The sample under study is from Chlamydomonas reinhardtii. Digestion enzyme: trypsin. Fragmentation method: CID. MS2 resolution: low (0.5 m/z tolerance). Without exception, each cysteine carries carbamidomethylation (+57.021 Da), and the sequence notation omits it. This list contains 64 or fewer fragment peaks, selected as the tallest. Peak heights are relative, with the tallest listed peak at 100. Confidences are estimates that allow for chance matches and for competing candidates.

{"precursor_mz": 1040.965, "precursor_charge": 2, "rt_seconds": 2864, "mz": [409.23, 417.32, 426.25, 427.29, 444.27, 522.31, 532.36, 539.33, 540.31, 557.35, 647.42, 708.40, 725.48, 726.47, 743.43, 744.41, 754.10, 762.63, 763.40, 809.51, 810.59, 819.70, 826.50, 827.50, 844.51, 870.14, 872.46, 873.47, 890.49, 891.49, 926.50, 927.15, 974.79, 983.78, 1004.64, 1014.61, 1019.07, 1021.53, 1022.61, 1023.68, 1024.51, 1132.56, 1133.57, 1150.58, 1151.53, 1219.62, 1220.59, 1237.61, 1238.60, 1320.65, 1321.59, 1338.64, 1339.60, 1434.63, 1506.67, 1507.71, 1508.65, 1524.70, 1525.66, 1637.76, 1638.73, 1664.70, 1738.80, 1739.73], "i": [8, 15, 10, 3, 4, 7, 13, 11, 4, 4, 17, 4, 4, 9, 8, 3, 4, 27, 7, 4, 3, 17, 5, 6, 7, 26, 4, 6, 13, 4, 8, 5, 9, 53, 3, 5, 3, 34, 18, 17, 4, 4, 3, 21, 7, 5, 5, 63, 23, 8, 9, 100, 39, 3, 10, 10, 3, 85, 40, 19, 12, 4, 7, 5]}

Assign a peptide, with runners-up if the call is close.
DNLTLWTSEMQDDDKNR
P(correct): 99%

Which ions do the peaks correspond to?
  417.32 y3
  426.25 b4-H2O
  444.27 b4
  532.36 y4
  539.33 b5-H2O
  557.35 b5
  647.42 y5
  725.48 b6-H2O
  726.47 b6-NH3
  743.43 b6
  819.70 y13 2+
  826.50 b7-H2O
  827.50 b7-NH3
  844.51 b7
  870.14 y14 2+
  872.46 y7-H2O
  873.47 y7-NH3
  890.49 y7
  891.49 y7 iso1
  926.50 y15 2+
  974.79 y16-H2O 2+
  983.78 y16 2+
  1004.64 y8-NH3
  1021.53 y8
  1022.61 y8 iso1
  1132.56 y9-H2O
  1150.58 y9
  1151.53 y9 iso1
  1219.62 y10-H2O
  1237.61 y10
  1238.60 y10 iso1
  1320.65 y11-H2O
  1321.59 y11-NH3
  1338.64 y11
  1339.60 y11 iso1
  1434.63 b12
  1506.67 y12-H2O
  1524.70 y12
  1525.66 y12 iso1
  1637.76 y13
  1638.73 y13 iso1
  1664.70 b14
  1738.80 y14
  1739.73 y14 iso1